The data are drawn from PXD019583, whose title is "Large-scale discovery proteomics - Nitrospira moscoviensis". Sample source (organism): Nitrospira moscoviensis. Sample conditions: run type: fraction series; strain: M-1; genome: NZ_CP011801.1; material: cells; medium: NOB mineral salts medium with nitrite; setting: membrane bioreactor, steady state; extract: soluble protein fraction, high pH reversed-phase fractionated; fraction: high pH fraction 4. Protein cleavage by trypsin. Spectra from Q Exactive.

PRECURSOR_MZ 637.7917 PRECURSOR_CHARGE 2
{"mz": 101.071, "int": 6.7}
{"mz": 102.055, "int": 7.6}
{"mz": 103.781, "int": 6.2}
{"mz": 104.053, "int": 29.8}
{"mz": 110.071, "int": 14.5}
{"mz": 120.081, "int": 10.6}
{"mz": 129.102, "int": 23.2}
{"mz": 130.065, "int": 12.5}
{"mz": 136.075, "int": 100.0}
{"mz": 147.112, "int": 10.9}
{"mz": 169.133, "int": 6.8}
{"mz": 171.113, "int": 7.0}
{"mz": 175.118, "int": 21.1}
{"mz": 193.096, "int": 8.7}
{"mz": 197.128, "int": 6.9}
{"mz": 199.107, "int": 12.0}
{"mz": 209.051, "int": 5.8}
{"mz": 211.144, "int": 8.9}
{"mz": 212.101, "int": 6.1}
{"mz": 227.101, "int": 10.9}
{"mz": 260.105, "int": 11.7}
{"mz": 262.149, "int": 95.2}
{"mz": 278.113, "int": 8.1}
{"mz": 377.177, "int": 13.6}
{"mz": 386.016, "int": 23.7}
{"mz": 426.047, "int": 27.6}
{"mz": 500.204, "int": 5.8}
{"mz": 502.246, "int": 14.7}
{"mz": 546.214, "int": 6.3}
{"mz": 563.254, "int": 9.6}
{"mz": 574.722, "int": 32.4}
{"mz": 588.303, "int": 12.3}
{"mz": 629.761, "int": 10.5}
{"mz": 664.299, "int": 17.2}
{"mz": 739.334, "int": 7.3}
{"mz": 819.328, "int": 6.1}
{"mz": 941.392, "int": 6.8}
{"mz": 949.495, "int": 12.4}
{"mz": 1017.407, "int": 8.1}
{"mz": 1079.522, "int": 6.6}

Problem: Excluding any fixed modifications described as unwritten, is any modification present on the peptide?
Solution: Yes, this peptide has deamidation on N8.

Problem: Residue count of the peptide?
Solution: Its length is 10 residues.

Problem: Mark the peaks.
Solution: 175.118 y1 +R, 262.149 y2 +S, 377.177 y3 +N(+0.98), 563.254 y4 +W, 664.299 y5 +T, 171.113 b2 +LG, 278.113 internal-YN, 136.075 imm Y

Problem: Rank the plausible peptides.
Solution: LGYNYTWN(+0.98)SR
Match confidence: confident, 99%